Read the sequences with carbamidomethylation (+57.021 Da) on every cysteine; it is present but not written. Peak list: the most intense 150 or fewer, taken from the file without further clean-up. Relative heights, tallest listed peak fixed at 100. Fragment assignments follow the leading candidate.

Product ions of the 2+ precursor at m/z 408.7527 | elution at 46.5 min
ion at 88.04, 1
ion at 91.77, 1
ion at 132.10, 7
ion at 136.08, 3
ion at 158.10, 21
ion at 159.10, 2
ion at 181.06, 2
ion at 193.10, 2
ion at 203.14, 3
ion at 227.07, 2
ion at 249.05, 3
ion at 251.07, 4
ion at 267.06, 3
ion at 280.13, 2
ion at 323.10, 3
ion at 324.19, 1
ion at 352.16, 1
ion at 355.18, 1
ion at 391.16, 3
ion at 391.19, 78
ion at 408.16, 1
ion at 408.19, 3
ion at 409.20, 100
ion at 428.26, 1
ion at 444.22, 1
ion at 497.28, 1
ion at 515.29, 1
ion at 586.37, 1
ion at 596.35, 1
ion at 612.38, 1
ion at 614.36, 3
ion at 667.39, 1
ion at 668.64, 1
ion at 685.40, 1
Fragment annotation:
y1: 132.10
y2: 203.14
b3: 428.26
b4: 515.29
b5: 614.36
b6: 685.40
b4-H2O: 497.28
b5-H2O: 596.35
b6-H2O: 667.39
a5: 586.37
ID: KLWSVAL (more likely than not)
Observed mass: 815.491 Da

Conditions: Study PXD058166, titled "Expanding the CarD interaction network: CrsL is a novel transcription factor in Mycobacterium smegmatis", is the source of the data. Sample species: Mycolicibacterium smegmatis. Recorded for this sample: material: cells; genotype: ApeB-FLAG; treatment: anhydrotetracycline induction; dose: 10 ng/mL anhydrotetracycline; time: stationary phase (24 h); medium: Middlebrook 7H9 with 0.2% glycerol and 0.05% Tween 80; extract: anti-FLAG immunoprecipitation eluate. Enzyme: trypsin. Fragmentation: HCD; instrument: Orbitrap Fusion Lumos.